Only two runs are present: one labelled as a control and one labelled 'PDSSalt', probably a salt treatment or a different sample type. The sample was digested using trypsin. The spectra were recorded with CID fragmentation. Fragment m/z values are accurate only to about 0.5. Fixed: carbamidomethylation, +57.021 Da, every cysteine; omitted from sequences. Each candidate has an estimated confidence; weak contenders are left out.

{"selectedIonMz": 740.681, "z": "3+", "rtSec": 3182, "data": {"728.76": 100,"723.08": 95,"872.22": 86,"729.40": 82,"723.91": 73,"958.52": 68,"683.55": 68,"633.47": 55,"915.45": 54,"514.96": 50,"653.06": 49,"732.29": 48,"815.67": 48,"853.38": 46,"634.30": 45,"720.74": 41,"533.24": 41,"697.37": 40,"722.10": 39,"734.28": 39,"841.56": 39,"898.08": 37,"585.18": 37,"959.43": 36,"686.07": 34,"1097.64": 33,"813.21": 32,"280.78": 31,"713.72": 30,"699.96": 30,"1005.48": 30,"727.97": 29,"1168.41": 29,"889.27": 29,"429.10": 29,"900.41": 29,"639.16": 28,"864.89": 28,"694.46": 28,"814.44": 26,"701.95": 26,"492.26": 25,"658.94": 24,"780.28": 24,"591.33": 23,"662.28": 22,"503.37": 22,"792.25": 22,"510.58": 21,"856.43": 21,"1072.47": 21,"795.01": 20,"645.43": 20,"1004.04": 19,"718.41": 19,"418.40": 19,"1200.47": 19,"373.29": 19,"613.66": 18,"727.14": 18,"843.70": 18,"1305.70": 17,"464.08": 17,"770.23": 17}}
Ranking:
* [Acetyl]-SSSSSDPSLATEAPQAAVTSER (confidence 90%)
Modifications: acetylation on the N-terminus
Formula: C89H146N26O40
Bonds covered: 5 of 21
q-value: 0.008
Residues whose order the peaks leave open: S1-S5, D6-A13, P14-A16, T19-R22
Peaks accounted for:
- 872.22: y17++
- 958.52: y9
- 915.45: y18++ or b19++
- 815.67: b17++
- 959.43: y9 isotope
- 864.89: b18++
- 492.26: y4
- 780.28: b16++
- 591.33: y5
- 662.28: y6
- 373.29: y3-H2O or b4-H2O